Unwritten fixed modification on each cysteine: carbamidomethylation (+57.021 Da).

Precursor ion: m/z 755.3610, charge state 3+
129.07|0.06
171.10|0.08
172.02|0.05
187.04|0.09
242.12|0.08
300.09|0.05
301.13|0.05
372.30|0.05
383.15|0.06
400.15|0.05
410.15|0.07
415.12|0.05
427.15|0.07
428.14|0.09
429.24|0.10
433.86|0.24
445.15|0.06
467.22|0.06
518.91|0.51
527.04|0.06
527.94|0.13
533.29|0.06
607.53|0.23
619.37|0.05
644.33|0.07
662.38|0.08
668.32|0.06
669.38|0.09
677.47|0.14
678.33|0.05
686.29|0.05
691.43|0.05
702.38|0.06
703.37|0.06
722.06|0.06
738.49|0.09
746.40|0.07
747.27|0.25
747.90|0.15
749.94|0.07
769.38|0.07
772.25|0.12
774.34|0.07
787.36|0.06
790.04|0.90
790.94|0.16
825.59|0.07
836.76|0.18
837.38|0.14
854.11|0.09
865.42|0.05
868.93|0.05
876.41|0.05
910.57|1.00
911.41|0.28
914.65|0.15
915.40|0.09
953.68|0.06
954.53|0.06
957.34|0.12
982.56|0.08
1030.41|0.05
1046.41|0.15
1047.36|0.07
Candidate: GENGSP[Oxidation]GAPGAP[Oxidation]GHP[Oxidation]GPPGPVGPAGK (prob. 0.65)
Peak labels: 372.30 y4, 429.24 y5 +G, 876.41 y10, 1046.41 y12 +P[Oxidation]G, 677.47 y15++ +P[Oxidation]GH, 790.04 y18++ +PGA, 825.59 y19++ +A, 854.11 y20++ +G, 910.57 y21++ +P[Oxidation], 607.53 y21+++, 982.56 y23++ +GS, 301.13 b3 +GEN, 445.15 b5 +GS, 686.29 b8 +P[Oxidation]GA, 868.93 b20++, 427.15 b5-H2O, 428.14 b5-NH3, 1047.36 y12 13C

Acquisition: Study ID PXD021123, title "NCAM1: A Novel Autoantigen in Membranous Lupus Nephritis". Sampled organism(s): Homo sapiens. Experimental condition: material: frozen kidney biopsy tissue; extract: IgG co-immunoprecipitation (protein G beads). Enzymatic digestion was performed using trypsin. Spectra from Orbitrap Fusion Lumos, fragmentation method HCD. Fragment m/z values are accurate only to about 0.5.